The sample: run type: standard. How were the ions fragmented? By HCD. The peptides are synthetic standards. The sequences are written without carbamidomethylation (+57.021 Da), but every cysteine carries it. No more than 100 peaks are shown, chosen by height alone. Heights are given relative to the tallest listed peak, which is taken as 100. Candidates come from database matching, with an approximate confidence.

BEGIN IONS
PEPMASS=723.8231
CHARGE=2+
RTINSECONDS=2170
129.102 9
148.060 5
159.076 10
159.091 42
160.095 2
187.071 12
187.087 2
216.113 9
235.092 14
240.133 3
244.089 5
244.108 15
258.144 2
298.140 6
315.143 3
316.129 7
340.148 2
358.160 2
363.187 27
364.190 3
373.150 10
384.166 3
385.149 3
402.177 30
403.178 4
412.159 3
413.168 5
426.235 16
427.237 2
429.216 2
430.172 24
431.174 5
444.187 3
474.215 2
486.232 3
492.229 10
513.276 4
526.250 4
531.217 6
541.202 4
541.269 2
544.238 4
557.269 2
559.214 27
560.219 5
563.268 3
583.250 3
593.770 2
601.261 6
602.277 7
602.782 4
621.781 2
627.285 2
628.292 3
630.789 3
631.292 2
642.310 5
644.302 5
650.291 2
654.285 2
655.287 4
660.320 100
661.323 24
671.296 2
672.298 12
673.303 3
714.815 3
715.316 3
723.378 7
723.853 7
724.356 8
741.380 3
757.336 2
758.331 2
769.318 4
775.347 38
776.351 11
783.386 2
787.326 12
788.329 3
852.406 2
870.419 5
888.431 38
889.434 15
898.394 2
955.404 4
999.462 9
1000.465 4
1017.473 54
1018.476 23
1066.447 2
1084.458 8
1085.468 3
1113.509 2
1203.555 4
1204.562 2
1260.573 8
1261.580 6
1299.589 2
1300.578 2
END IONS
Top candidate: DAGWELDPAEKSE [almost certain, 99%]
Modified residues: none
Chemical formula: C62H91N15O25
Calculated monoisotopic mass: 1445.6311 Da
Share of listed intensity explained: 89%
Bonds covered: 11 of 12
Measured neutral mass: 1445.632 Da
Peak identities:
m/z 148.060: y1
m/z 159.076: a2
m/z 159.091: immonium W
m/z 160.095: immonium W isotope
m/z 187.071: b2
m/z 216.113: internal GW-CO
m/z 235.092: y2
m/z 240.133: internal EK-H2O
m/z 244.108: internal GW
m/z 258.144: internal EK
m/z 298.140: internal PAE
m/z 315.143: internal AGW
m/z 316.129: internal WE
m/z 340.148: internal ELD-H2O
m/z 358.160: internal ELD
m/z 363.187: y3
m/z 364.190: y3 isotope
m/z 373.150: internal GWE
m/z 402.177: a4
m/z 403.178: a4 isotope
m/z 412.159: b4-H2O
m/z 413.168: internal DPAE
m/z 426.235: internal PAEK
m/z 427.237: internal PAEK isotope
m/z 429.216: internal WEL
m/z 430.172: b4
m/z 431.174: b4 isotope
m/z 444.187: internal AGWE
m/z 474.215: y4-H2O
m/z 486.232: internal GWEL
m/z 492.229: y4
m/z 531.217: a5
m/z 541.202: b5-H2O
m/z 544.238: internal WELD
m/z 559.214: b5
m/z 560.219: b5 isotope
m/z 563.268: y5
m/z 593.770: y10-NH3^2
m/z 602.277: y10^2
m/z 602.782: y10^2 isotope
m/z 621.781: y11-H2O^2
m/z 630.789: y11^2
m/z 631.292: y11^2 isotope
m/z 642.310: y6-H2O
m/z 644.302: a6
m/z 650.291: b12^2
m/z 654.285: b6-H2O
m/z 660.320: y6
m/z 661.323: y6 isotope
m/z 672.298: b6
m/z 673.303: b6 isotope
m/z 714.815: prec-H2O^2
m/z 715.316: prec-NH3^2
m/z 757.336: y7-H2O
m/z 769.318: b7-H2O
m/z 775.347: y7
m/z 776.351: y7 isotope
m/z 787.326: b7
m/z 788.329: b7 isotope
m/z 870.419: y8-H2O
m/z 888.431: y8
m/z 889.434: y8 isotope
m/z 999.462: y9-H2O
m/z 1000.465: y9-H2O isotope
m/z 1017.473: y9
m/z 1018.476: y9 isotope
m/z 1066.447: b10-H2O
m/z 1084.458: b10
m/z 1085.468: b10 isotope
m/z 1203.555: y10
m/z 1204.562: y10 isotope
m/z 1260.573: y11
m/z 1261.580: y11 isotope
m/z 1299.589: b12